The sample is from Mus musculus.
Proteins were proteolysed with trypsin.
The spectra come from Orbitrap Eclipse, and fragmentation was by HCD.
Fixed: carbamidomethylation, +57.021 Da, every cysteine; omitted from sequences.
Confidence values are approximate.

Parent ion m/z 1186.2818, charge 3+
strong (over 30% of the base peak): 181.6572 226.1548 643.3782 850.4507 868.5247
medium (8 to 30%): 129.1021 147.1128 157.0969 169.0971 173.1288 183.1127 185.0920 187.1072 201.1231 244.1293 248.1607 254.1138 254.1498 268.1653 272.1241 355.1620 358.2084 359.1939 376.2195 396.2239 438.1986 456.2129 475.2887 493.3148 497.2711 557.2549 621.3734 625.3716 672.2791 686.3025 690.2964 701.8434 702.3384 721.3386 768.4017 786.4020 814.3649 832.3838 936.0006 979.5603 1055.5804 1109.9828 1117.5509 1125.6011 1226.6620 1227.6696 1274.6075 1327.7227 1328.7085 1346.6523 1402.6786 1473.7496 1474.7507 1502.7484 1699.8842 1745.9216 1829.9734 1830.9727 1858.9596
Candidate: LSASSEDISDRLAGVSVGLPSSTTTEQPKPAVQTK (90%)
Mods: none; Precursor mass error: -0.9 ppm; Share of listed intensity explained: 70%; Cleavages seen: 12 of 34; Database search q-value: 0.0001; From protein: Mitogen-activated protein kinase kinase kinase 1 (Map3k1, P53349); Neutral mass: 3555.824 Da
Annotation:
* 643.38 = y6
* 868.52 = y8
* 850.45 = y16²⁺
* 226.15 = internal PK
* 129.10 = y1-H2O
* 183.11 = b2-H2O
* 979.56 = y9-NH3
* 359.19 = b4
* 244.13 = internal GVS
* 1699.88 = y16
* 254.15 = b3-H2O
* 248.16 = y2
* 396.22 = internal PAVQ
* 185.09 = internal PS
* 201.12 = b2
* 358.21 = y3-H2O
* 621.37 = internal PKPAVQ
* 1327.72 = y12
* 254.11 = internal PSS-H2O
* 376.22 = y3
* 493.31 = internal PKPAV
* 690.30 = b7
* 268.17 = internal GLP
* 355.16 = internal EQP
* 169.10 = internal PA
* 625.37 = y6-H2O
* 173.13 = a2
* 475.29 = y4
* 557.25 = b6-H2O
* 187.11 = internal VS
* 157.10 = internal GV
* 147.11 = y1
* 272.12 = internal PSS
* 1402.68 = b14
* 497.27 = internal PAVQT
* 701.84 = b14²⁺
* 672.28 = b7-H2O